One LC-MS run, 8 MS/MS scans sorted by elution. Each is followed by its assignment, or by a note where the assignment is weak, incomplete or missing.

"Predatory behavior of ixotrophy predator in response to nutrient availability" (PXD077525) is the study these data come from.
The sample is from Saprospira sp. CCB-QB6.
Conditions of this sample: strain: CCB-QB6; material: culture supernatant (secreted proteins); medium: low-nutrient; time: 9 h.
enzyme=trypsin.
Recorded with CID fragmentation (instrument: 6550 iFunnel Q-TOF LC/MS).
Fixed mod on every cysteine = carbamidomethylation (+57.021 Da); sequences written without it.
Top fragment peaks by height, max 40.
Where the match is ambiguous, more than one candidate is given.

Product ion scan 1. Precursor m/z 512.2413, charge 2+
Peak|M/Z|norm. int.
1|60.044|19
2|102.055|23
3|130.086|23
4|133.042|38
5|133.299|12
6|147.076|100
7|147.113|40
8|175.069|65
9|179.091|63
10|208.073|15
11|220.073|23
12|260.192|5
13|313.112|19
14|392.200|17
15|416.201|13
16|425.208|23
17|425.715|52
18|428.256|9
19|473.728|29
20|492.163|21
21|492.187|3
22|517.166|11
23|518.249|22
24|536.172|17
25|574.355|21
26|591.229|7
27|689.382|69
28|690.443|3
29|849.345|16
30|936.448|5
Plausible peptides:
  SSCN[Deamidated]NTVIK [0.95]
Modifications: deamidation on N4
Mass error: -2.2 ppm
Cleavages seen: 6 of 8
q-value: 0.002
Peaks accounted for: 147.076 a2+, 689.382 y6+, 175.069 b2+, 147.113 y1+, 133.042 imm(C(cam)), 425.208 y7++, 130.086 y1-NH3+, 574.355 y5+, 60.044 a1+, 416.201 y7-H2O++, 936.448 y8+, 260.192 y2+

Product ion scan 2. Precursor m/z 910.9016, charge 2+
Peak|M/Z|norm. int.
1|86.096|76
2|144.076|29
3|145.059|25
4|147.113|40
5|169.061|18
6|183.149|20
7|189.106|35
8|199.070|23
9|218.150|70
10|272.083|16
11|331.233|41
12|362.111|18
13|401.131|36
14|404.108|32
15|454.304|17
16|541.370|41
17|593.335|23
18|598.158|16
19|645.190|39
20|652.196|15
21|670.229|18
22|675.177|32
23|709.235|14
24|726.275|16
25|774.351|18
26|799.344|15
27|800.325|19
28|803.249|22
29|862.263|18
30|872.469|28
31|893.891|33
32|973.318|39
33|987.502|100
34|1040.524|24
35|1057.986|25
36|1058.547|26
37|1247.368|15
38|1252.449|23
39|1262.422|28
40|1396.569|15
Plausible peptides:
  EGSCNNTADDSQ[Deamidated]PILAK [0.95]
Modifications: deamidation on Q12
Mass error: -0.4 ppm
Cleavages seen: 8 of 16
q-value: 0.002
Peaks accounted for: 987.502 y9+, 86.096 imm(L/I), 218.150 y2+, 541.370 y5+, 331.233 y3+, 147.113 y1+, 645.190 b6-NH3+, 872.469 y8+, 1262.422 b12-H2O+, 1058.547 y10+, 145.059 internal GS, 1040.524 y10-H2O+, 169.061 b2-H2O+, 774.351 y14++, 362.111 internal SCN

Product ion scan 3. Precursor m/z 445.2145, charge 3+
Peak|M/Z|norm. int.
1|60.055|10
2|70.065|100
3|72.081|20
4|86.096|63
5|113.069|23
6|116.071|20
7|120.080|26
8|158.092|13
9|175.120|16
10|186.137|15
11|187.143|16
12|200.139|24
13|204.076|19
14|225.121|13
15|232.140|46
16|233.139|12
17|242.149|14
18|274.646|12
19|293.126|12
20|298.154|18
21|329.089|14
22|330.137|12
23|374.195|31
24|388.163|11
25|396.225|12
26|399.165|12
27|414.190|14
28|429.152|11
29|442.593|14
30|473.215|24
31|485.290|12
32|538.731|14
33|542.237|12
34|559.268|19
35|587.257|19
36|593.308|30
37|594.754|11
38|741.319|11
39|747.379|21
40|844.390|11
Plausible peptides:
  LQPCSPGFVDGR at M+1 [0.50]
Peaks accounted for: 70.065 imm(P), 86.096 imm(L/I), 232.140 y2+, 374.195 y7++, 593.308 y5+, 120.080 imm(F), 747.379 y7+, 72.081 imm(V), 175.120 y1+, 242.149 b2+, 158.092 y1-NH3+, 225.121 b2-NH3+, 330.137 y3-NH3+

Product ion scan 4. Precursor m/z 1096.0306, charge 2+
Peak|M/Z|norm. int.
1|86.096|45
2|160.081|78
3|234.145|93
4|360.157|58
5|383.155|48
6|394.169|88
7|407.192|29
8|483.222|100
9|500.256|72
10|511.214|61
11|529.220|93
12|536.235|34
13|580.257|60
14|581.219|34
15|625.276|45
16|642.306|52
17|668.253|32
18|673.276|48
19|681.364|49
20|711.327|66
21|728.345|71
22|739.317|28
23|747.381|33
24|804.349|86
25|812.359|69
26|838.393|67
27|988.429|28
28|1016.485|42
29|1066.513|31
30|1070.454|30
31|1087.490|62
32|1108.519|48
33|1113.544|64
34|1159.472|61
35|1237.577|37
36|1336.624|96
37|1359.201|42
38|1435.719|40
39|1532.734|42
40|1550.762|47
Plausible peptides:
  LGEDNINVVEGNEQFIS[Formyl]ASK [0.30]
Peaks accounted for: 1336.624 y12+, 529.220 b5+, 234.145 y2+, 838.393 b8-NH3+, 1087.490 p-NH3++, 511.214 b5-H2O+, 642.306 b6+, 1108.519 y10+, 86.096 imm(L/I), 625.276 b6-NH3+, 1532.734 y14-NH3+, 1435.719 y13+, 1237.577 y11+, 1066.513 b10-NH3+, 739.317 b7-NH3+

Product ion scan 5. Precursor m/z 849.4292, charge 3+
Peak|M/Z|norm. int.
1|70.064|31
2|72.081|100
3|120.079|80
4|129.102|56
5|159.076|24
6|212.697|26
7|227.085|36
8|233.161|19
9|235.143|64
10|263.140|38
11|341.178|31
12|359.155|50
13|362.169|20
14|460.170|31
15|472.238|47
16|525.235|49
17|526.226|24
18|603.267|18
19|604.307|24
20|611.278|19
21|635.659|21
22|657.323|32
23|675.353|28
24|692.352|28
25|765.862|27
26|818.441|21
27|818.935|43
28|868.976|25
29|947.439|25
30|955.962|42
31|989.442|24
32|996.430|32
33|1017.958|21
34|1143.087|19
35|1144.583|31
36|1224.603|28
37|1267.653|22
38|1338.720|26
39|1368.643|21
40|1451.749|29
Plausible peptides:
  VYFDVDATAIN[Deamidated]ASNISHVDGPVLK [0.45]
  VYFDVDATAINASN[Deamidated]ISHVDGPVLK [0.35]
These differ only in where the modification sits.
Peaks accounted for, assuming the first: 72.081 imm(V), 120.079 imm(F), 235.143 a2+, 129.102 y1-H2O+, 359.155 internal DATA, 525.235 b4+, 263.140 b2+, 70.064 imm(P), 1451.749 y14+, 868.976 y17++, 1368.643 b13+, 818.441 y16++, 362.169 internal FDV

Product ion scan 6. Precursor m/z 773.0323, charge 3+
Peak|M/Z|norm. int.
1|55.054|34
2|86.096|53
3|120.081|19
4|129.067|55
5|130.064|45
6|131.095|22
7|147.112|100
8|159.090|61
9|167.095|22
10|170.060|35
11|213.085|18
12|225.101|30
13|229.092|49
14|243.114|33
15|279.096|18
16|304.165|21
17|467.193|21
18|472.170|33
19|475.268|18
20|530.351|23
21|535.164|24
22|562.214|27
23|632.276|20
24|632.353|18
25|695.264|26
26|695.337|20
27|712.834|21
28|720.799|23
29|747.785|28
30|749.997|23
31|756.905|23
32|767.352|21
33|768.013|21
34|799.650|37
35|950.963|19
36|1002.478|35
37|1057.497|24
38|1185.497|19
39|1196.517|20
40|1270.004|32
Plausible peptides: no confident match

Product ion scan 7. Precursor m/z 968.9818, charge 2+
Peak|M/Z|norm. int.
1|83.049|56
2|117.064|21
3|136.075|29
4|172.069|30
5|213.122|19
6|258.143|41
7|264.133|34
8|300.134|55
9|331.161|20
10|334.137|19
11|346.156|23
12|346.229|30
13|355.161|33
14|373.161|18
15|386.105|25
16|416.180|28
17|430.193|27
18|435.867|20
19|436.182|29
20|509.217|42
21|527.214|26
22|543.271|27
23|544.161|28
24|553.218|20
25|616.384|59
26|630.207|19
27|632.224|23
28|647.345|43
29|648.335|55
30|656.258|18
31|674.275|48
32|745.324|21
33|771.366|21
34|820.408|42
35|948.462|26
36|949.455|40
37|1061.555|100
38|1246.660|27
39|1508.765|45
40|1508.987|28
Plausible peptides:
  SGNGLDFALIETASTN[Deamidated]GIR [0.55]
  SGN[Deamidated]GLDFALIETASTNGIR [0.05]
These differ only in where the modification sits.
Peaks accounted for, assuming the first: 648.335 y6+, 674.275 b7-NH3+, 1508.765 y14+, 820.408 y8+, 949.455 y9+, 1246.660 y12+, 527.214 b6-NH3+, 117.064 a2+, 745.324 b8-NH3+, 334.137 internal DFA

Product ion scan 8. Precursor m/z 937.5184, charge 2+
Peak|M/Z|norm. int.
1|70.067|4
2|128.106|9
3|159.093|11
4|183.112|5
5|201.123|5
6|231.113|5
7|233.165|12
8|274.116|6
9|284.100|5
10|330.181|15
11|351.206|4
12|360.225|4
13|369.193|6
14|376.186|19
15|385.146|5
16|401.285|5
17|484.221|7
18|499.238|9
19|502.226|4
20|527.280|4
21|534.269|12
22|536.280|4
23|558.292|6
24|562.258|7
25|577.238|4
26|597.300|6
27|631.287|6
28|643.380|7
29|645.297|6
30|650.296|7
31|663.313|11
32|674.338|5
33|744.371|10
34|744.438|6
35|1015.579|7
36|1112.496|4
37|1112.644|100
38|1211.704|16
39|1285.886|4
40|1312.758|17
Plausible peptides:
  FIDWTVPTAVTGQGLIR [0.85]
Modifications: none
Mass error: +6.6 ppm
Cleavages seen: 8 of 16
Peaks accounted for: 1112.644 y11+, 376.186 b3+, 1312.758 y13+, 1211.704 y12+, 534.269 a4+, 233.165 a2+, 663.313 b5+, 159.093 imm(W), 744.371 b6-H2O+, 643.380 y6+, 562.258 b4+, 1015.579 y10+, 744.438 y7+, 645.297 b5-H2O+, 183.112 internal TV-H2O, 401.285 y3+, 201.123 internal TV, 502.226 internal DWTV, 527.280 internal PTAVTG, 70.067 imm(P)